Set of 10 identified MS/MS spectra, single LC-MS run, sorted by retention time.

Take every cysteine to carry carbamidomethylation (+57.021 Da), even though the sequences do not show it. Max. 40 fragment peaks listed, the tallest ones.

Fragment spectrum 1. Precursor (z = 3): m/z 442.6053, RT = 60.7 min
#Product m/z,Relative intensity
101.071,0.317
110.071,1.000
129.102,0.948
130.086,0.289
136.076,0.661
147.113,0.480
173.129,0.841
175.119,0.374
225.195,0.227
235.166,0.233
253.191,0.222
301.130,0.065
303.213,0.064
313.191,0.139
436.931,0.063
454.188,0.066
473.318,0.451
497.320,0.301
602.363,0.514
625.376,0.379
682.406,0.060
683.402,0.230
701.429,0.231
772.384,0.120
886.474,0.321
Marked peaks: 175.119 = y(1) +R | 303.213 = y(2) +K | 473.318 = y(4) +GL | 602.363 = y(5) +E | 701.429 = y(6) +V | 497.320 = b(4) | 625.376 = b(5) +Q | 313.191 = b(5)^2 | 436.931 = parent-NH3^3 | 101.071 = immonium Q
ID: VRQIQVEGLKR (confident, 99%)
Molecular formula: C57H104N20O16
Cleavages seen: 6 of 10
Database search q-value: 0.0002
Protein match: RNA polymerase sigma factor RpoS (rpoS, Q88ME8)
Protein's organism: Pseudomonas putida
Measured neutral mass: 1324.794 Da

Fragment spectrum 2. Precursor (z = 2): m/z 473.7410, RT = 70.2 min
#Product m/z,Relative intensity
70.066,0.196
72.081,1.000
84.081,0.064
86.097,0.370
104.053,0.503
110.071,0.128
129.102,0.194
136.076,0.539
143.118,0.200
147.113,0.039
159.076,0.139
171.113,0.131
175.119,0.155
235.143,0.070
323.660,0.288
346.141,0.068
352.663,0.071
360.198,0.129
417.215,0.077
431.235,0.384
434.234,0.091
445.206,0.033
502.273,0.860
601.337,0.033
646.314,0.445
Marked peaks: 175.119 = y(1) +R | 360.198 = y(3) +AN | 431.235 = y(4) +A | 502.273 = y(5) +A | 601.337 = y(6) +V | 346.141 = b(3) +(-17.03)-QAY | 445.206 = b(4) +V | 417.215 = a(4) | 143.118 = internal VA-CO | 171.113 = internal VA | 72.081 = immonium V | 136.076 = immonium Y
ID: (-17.03)-QAYVAAANR (confident, 99%)
Molecular formula: C41H63N13O13
Cleavages seen: 5 of 8
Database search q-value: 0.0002
Protein match: Outer membrane protein assembly factor BamD (bamD, Q88Q73)
Protein's organism: Pseudomonas putida
Measured neutral mass: 945.467 Da

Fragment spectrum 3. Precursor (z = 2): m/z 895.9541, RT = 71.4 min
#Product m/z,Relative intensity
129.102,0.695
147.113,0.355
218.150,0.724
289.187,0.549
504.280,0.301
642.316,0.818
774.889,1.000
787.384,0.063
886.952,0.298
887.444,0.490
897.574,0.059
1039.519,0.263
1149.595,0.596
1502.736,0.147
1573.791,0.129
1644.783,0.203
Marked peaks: 147.113 = y(1) +K | 218.150 = y(2) +A | 289.187 = y(3) +A | 504.280 = y(5) +SQ | 1149.595 = y(11) | 774.889 = y(14)^2 +QRD | 642.316 = b(5) | 1039.519 = b(9) | 1502.736 = b(13) | 1573.791 = b(14) +A | 787.384 = b(14)^2 | 1644.783 = b(15) +A | 129.102 = y(1)-H2O | 886.952 = parent-H2O^2 | 887.444 = parent-NH3^2
ID: LEQRDPSNVTFSQAAK (fairly confident, 90%)
Molecular formula: C76H123N23O27
Cleavages seen: 7 of 15
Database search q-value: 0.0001
Protein match: Chemotaxis protein (PP_4331, Q88EX1)
Protein's organism: Pseudomonas putida
Measured neutral mass: 1789.894 Da

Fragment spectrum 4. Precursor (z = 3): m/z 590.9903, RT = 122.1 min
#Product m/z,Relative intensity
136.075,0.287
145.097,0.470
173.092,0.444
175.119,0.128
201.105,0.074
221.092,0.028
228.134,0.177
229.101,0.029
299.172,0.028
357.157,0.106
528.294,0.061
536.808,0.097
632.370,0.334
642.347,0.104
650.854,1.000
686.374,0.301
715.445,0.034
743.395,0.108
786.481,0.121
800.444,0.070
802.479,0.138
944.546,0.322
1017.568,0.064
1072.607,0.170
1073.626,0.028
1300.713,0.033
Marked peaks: 175.119 = y(1) +R | 715.445 = y(6) | 786.481 = y(7) +A | 944.546 = y(9) +GT | 1072.607 = y(10) +Q | 536.808 = y(10)^2 | 1300.713 = y(12) +PM | 650.854 = y(12)^2 | 686.374 = y(13)^2 +A | 743.395 = y(14)^2 +N | 173.092 = b(2) +TA | 528.294 = y(10)-NH3^2 | 642.347 = y(12)-NH3^2 | 145.097 = a(2) | 201.105 = internal PM-CO | 228.134 = internal IN | 229.101 = internal PM | 299.172 = internal AIN | 357.157 = internal PMQ
ID: TAINAPMQGTAADIIKR (confident, 99%)
Molecular formula: C75H131N23O24S
Cleavages seen: 9 of 16
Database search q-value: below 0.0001
Protein match: DNA polymerase I (polA, Q88RK6)
Protein's organism: Pseudomonas putida
Measured neutral mass: 1769.949 Da

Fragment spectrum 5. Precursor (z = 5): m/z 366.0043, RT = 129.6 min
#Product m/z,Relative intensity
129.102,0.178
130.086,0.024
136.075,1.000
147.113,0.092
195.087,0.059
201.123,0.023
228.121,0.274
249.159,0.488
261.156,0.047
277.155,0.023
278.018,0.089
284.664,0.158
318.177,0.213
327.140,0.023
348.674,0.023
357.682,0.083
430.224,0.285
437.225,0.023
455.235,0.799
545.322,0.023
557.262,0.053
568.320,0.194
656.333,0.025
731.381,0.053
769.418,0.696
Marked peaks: 147.113 = y(1) +K | 261.156 = y(2) +N | 318.177 = y(3) +G | 455.235 = y(4) +H | 228.121 = y(4)^2 | 568.320 = y(5) +L | 284.664 = y(5)^2 | 731.381 = y(6) +Y | 430.224 = y(8)^2 +GA | 769.418 = b(7) | 129.102 = y(1)-H2O | 130.086 = y(1)-NH3 | 437.225 = y(4)-H2O | 357.682 = y(6)-NH3^2 | 195.087 = internal HG | 249.159 = internal YL-CO | 277.155 = internal YL | 136.075 = immonium Y
ID: LVRVEGDVVGAYLHGNK (confident, 99%)
Molecular formula: C81H132N24O24
Cleavages seen: 8 of 16
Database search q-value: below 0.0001
Protein match: Elongation factor Ts (tsf, Q88MH9)
Protein's organism: Pseudomonas putida
Measured neutral mass: 1824.985 Da

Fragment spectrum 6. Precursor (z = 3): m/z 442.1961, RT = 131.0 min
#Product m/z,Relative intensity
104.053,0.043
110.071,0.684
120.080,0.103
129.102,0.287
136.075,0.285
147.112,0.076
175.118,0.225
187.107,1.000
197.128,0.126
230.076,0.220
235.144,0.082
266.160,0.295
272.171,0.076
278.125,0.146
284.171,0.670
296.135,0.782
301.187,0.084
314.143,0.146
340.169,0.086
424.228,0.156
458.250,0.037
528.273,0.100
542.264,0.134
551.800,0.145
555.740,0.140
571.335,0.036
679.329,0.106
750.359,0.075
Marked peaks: 175.118 = y(1) +R | 542.264 = y(4) +YFG | 679.329 = y(5) +H | 340.169 = y(5)^2 | 750.359 = y(6) +A | 555.740 = y(9)^2 +DNM | 187.107 = a(2) | 230.076 = internal DN | 104.053 = immonium M | 110.071 = immonium H | 120.080 = immonium F | 136.075 = immonium Y
ID: DVDNMAHYFGR (confident, 99%)
Molecular formula: C57H81N17O18S
Cleavages seen: 5 of 10
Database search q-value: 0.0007
Protein match: non-specific serine/threonine protein kinase (PP_2912, Q88IT7)
Protein's organism: Pseudomonas putida
Measured neutral mass: 1323.566 Da

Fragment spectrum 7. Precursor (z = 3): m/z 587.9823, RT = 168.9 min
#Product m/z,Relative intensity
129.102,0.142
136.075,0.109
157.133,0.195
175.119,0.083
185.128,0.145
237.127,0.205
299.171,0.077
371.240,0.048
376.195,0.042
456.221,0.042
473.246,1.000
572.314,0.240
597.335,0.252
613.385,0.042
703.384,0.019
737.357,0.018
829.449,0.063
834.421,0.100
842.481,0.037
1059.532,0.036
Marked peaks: 175.119 = y(1) +R | 376.195 = y(4) +SGG | 473.246 = y(5) +P | 237.127 = y(5)^2 | 572.314 = y(6) +V | 829.449 = y(9) +GSI | 185.128 = b(2) +AL | 703.384 = b(7) | 834.421 = b(8) +M | 456.221 = y(5)-NH3 | 1059.532 = b(11)-H2O | 157.133 = a(2) | 136.075 = immonium Y
ID: ALGAQYVMVGSIVPSGGR (fairly confident, 90%)
Molecular formula: C77H128N22O23S
Cleavages seen: 8 of 17
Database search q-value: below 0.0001
Protein match: Tol-Pal system protein TolB (tolB, P0A173)
Protein's organism: Pseudomonas putida
Measured neutral mass: 1760.925 Da

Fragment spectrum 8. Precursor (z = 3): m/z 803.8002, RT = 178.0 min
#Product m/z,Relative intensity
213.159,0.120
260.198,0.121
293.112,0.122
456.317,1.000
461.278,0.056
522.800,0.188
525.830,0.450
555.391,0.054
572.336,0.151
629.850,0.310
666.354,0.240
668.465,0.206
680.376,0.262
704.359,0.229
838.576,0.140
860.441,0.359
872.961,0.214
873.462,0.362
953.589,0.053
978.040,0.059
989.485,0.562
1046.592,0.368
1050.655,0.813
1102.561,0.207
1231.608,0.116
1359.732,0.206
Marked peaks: 260.198 = y(2) +IK | 456.317 = y(4) +PV | 555.391 = y(5) +V | 668.465 = y(6) +L | 838.576 = y(8) +GL | 953.589 = y(9) +D | 1050.655 = y(10) +P | 525.830 = y(10)^2 | 522.800 = b(9)^2 | 572.336 = b(10)^2 +V | 629.850 = b(11)^2 +D | 1359.732 = b(12) +T | 680.376 = b(12)^2 | 213.159 = internal LV
ID: KKYVHIGFAVDTPDGLLVPVIK (fairly confident, 90%)
Molecular formula: C115H185N27O29
Cleavages seen: 10 of 21
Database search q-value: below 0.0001
Protein match: Acetyltransferase component of pyruvate dehydrogenase complex (aceF, Q88QZ6)
Protein's organism: Pseudomonas putida
Measured neutral mass: 2408.379 Da

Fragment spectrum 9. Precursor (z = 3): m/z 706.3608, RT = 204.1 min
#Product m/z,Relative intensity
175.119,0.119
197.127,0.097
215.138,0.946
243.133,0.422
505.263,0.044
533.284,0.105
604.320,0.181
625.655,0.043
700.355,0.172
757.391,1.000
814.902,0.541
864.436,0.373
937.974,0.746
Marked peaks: 175.119 = y(1) +R | 533.284 = y(4) +WTA | 604.320 = y(5) +A | 814.902 = y(13)^2 | 864.436 = y(14)^2 +V | 937.974 = y(15)^2 +F | 625.655 = y(15)^3 | 243.133 = b(2) +EL | 757.391 = b(12)^2 | 215.138 = a(2) | 700.355 = parent-H2O^3
ID: ELFVDWRPYLGHAWTAR (fairly confident, 90%)
Molecular formula: C101H141N27O24
Cleavages seen: 6 of 16
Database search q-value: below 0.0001
Protein match: 2-oxoglutarate dehydrogenase E1 component (sucA, Q88FA9)
Protein's organism: Pseudomonas putida
Measured neutral mass: 2116.061 Da

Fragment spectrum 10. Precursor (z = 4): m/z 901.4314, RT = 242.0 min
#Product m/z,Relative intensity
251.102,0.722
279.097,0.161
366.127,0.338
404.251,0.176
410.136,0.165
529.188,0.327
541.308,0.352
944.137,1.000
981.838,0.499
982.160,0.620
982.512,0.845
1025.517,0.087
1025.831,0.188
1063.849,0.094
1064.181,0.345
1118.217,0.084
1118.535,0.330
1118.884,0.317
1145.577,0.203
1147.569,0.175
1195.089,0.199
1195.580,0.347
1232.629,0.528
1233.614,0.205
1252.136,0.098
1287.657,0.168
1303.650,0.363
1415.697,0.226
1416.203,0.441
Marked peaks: 404.251 = y(4) | 541.308 = y(5) +H | 982.512 = y(9) | 1145.577 = y(10) +Y | 1232.629 = y(11) +S | 1303.650 = y(12) +A | 1195.089 = y(21)^2 | 1415.697 = y(26)^2 | 944.137 = y(26)^3 | 981.838 = y(27)^3 +L | 1025.517 = y(28)^3 +M | 1063.849 = y(29)^3 +D | 1118.217 = y(30)^3 +Y | 251.102 = b(2) +YS | 529.188 = b(4) +YD | 279.097 = internal YD | 366.127 = internal SYD | 410.136 = internal YDM | 1064.181 = y(29)^3 M+1 | 1416.203 = y(26)^2 M+1
ID: YSYDMLGEAALTEHDAQKYLASYEQAIHSIGK (fairly confident, 90%)
Molecular formula: C160H240N40O53S
Cleavages seen: 12 of 31
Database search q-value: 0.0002
Protein match: Bifunctional protein PutA (putA, Q88D80)
Protein's organism: Pseudomonas putida
Measured neutral mass: 3601.696 Da

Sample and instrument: The sample analysed here came from Pseudomonas putida KT2440. Experimental condition: strain: PaW85 (KT2440 isogenic); material: whole cells; genotype: wild type; medium: M9 glucose + casamino acids; time: mid-log phase. Proteins were subjected to digestion with trypsin. The spectra were recorded on LTQ Orbitrap XL.